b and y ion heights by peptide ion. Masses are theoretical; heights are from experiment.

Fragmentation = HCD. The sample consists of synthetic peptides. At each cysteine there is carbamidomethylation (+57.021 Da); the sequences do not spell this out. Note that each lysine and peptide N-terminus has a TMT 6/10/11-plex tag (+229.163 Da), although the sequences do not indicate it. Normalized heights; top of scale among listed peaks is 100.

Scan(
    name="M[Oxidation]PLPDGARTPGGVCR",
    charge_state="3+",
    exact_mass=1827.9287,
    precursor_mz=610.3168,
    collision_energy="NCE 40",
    masses=[515.764, 645.314, 175.119, 726.872, 746.361, 377.206, 548.261, 621.804, 323.160, 587.342, 335.150, 491.239, 698.366, 434.218, 451.735, 678.346, 799.422, 856.444],
    heights=[100, 46, 34, 30, 18, 16, 10, 10, 8, 4, 3, 3, 3, 2, 2, 2, 2, 2],
    assignment=["y10 2+", "y6", "y1", "y14 2+", "y7", "b1", "y5", "y12 2+", "y6 2+", "b3", "y2", "y4", "b12 2+", "y3", "y8 2+", "y13 2+", "b5", "b6"]
)

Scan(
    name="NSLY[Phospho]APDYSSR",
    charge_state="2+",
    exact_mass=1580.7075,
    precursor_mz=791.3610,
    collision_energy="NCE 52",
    masses=[431.245, 175.119, 344.213, 544.329, 512.246, 262.151, 349.183, 787.359, 314.140, 724.326, 858.396, 627.273, 795.363],
    heights=[100, 85, 81, 57, 54, 23, 16, 13, 11, 5, 3, 2, 2],
    assignment=["b2", "y1", "b1", "b3", "y4", "y2", "y3", "b4", "y5 2+", "y6", "b5", "y5", "y7"]
)

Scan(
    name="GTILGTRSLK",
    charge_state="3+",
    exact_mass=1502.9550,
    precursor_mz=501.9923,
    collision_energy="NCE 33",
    masses=[502.327, 501.323, 576.392, 376.276],
    heights=[100, 2, 2, 1],
    assignment=["y7 2+", "b3", "y3", "y1"]
)

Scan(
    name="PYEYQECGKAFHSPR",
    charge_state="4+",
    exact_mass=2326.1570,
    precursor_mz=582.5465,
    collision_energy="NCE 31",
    masses=[619.329, 709.364, 644.843, 564.827, 782.392, 773.393, 490.286, 496.263, 910.451, 359.204, 714.368, 1039.493, 430.231, 854.925, 248.635, 643.331, 175.119, 473.245, 570.286, 272.172, 515.931, 842.924, 536.317, 807.405, 916.458, 656.994, 322.169, 376.887],
    heights=[100, 98, 78, 43, 43, 29, 21, 17, 15, 11, 11, 10, 9, 9, 8, 8, 7, 7, 7, 5, 5, 5, 4, 4, 4, 3, 2, 2],
    assignment=["b3", "y10 2+", "y9 2+", "y8 2+", "b4", "y11 2+", "b2", "y4", "b5", "y3", "y6", "b6", "y9 3+", "y12 2+", "y4 2+", "y5", "y1", "y10 3+", "y12 3+", "y2", "y11 3+", "b10 2+", "y7 2+", "b9 2+", "b11 2+", "b12 3+", "y5 2+", "y8 3+"]
)

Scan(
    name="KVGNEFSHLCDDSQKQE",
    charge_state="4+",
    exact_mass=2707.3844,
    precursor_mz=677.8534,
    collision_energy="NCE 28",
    masses=[679.385, 620.982, 610.856, 453.259, 633.377, 582.640, 649.993, 544.297, 490.954, 692.679, 848.468, 811.765, 735.927, 1238.552, 1078.521, 676.322, 761.435, 963.494, 567.340, 493.805, 276.119, 619.780, 930.969, 974.485, 744.851, 873.456, 294.218, 343.752, 424.737, 429.284, 1061.489, 1351.636, 148.060, 372.263, 381.221, 815.942, 1220.704],
    heights=[100, 90, 68, 61, 54, 51, 43, 37, 36, 27, 26, 20, 19, 19, 18, 17, 15, 15, 14, 12, 8, 7, 7, 5, 4, 4, 3, 3, 3, 3, 3, 3, 2, 2, 2, 2, 2],
    assignment=["b8 2+", "b12 3+", "b7 2+", "b8 3+", "y3", "b11 3+", "b13 3+", "b10 3+", "b9 3+", "b14 3+", "y5", "b15 3+", "b9 2+", "y8", "y7", "y9 2+", "y4", "y6", "b6 2+", "b5 2+", "y2", "y8 2+", "b12 2+", "b13 2+", "y10 2+", "b11 2+", "b1 2+", "b2 2+", "y5 2+", "b4 2+", "y16 2+", "y9", "y1", "b3 2+", "y4 2+", "b10 2+", "b7"]
)

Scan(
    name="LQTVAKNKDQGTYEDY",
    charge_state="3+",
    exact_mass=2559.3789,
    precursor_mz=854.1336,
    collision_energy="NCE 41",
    masses=[343.254, 471.313, 572.361, 671.429, 182.081, 742.466, 297.108, 843.529, 550.366, 607.387, 907.559, 1099.724, 936.070, 1213.767],
    heights=[100, 71, 58, 35, 33, 25, 17, 15, 10, 10, 3, 3, 2, 2],
    assignment=["b1", "b2", "b3", "b4", "y1", "b5", "y2", "b9 2+", "b6 2+", "b7 2+", "b10 2+", "b6", "b11 2+", "b7"]
)

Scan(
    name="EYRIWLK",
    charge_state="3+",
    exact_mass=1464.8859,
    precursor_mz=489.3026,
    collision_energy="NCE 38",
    masses=[376.276, 554.347, 339.692, 675.439, 359.213, 522.276, 788.523, 545.816, 396.234, 472.816, 678.377, 245.184, 977.541, 1090.625, 338.223],
    heights=[100, 69, 46, 44, 39, 20, 14, 9, 4, 4, 3, 2, 2, 2, 1],
    assignment=["y1", "y6 2+", "b3 2+", "y3", "b1", "b2", "y4", "b6 2+", "b4 2+", "y5 2+", "b3", "y2 2+", "b5", "b6", "y3 2+"]
)

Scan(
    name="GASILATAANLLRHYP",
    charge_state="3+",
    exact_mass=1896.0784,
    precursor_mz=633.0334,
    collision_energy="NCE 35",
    masses=[558.345, 741.454, 671.429, 809.983, 742.466, 983.542, 116.071, 445.261, 912.505, 279.134, 1054.579, 1155.627, 685.378, 843.514, 572.294, 798.462, 1226.664, 914.551, 578.317],
    heights=[100, 71, 62, 62, 49, 25, 24, 22, 22, 21, 16, 13, 12, 11, 9, 9, 8, 6, 5],
    assignment=["b4", "b13 2+", "b5", "b14 2+", "b6", "y8", "y1", "b3", "y7", "y2", "y9", "y10", "y5", "b7", "y4", "y6", "y11", "b8", "y10 2+"]
)

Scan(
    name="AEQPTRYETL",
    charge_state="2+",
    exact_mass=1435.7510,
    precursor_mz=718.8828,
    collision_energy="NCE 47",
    masses=[558.308, 430.250, 301.207, 233.150, 132.102, 456.759, 756.409, 879.457, 655.361, 681.357, 1007.516, 602.812, 782.404, 1136.558],
    heights=[100, 95, 55, 16, 13, 9, 8, 8, 4, 4, 4, 2, 1, 1],
    assignment=["b3", "b2", "b1", "y2", "y1", "b6 2+", "b5", "y7", "b4", "y5", "y8", "b8 2+", "y6", "y9"]
)

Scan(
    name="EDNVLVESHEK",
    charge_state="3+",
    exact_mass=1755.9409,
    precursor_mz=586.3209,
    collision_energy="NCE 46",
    masses=[588.283, 687.351, 505.318, 474.240, 376.276, 800.435, 321.692, 642.377, 729.409, 359.213, 858.452, 899.504, 1028.546, 957.520],
    heights=[100, 65, 44, 40, 32, 30, 10, 10, 9, 8, 5, 5, 3, 2],
    assignment=["b3", "b4", "y2", "b2", "y1", "b5", "y3 2+", "y3", "y4", "b1", "y5", "b6", "b7", "y6"]
)